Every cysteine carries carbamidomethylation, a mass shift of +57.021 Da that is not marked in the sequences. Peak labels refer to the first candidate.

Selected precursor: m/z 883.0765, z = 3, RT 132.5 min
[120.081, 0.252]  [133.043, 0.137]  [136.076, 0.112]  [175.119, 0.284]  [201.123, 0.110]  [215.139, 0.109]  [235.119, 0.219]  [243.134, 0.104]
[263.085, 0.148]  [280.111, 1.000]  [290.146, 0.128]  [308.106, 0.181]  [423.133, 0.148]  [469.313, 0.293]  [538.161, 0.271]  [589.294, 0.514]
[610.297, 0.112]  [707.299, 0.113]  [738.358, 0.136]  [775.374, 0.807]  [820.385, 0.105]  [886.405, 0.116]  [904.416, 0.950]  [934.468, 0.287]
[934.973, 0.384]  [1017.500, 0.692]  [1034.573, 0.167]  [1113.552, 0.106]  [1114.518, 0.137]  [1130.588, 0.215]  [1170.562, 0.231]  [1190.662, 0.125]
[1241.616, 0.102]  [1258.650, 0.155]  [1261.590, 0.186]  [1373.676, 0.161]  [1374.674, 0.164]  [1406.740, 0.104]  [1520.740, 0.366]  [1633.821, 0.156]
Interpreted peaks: 175.119 [y(1)+ +R], 290.146 [y(2)+ +D], 589.294 [y(5)+ +GLE], 775.374 [y(6)+ +W], 904.416 [y(7)+ +E], 1017.500 [y(8)+ +I], 1130.588 [y(9)+ +L], 1258.650 [y(10)+ +Q], 1373.676 [y(11)+ +D], 1520.740 [y(12)+ +F], 1633.821 [y(13)+ +I], 934.468 [y(15)++ +PH], 1170.562 [y(19)++], 308.106 [b(2)+ +CF], 423.133 [b(3)+ +D], 538.161 [b(4)+ +D], 886.405 [y(7)-H2O+], 1113.552 [y(9)-NH3+], 1241.616 [y(10)-NH3+], 133.043 [a(1)+], 280.111 [a(2)+], 215.139 [internal IE-CO], 235.119 [internal PH], 243.134 [internal IE], 610.297 [internal PHIFD], 738.358 [internal PHIFDQ], 120.081 [imm(F)], 934.973 [y(15)++ M+1], 1374.674 [y(11)+ M+1]
ID: CFDDIEPHIFDQLIEWGLEDR (0.99)
Chemical formula: C119H171N29O38S | Theoretical neutral mass: 2646.2061 Da | Precursor error: +0.6 ppm | Matched intensity: 84% | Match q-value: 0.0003 | Order taken from the database: C1-F2, I5-E6, P7-H8, G17-E19

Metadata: The sample derives from Saccharomyces cerevisiae. The sample: material: recombinant full-length Sgo1 with condensin holo-complex; treatment: BS3 crosslinking; extract: gel band, GluC then trypsin digest. The peptides result from digestion with trypsin. The experiment used Orbitrap Fusion Lumos as its mass spectrometer.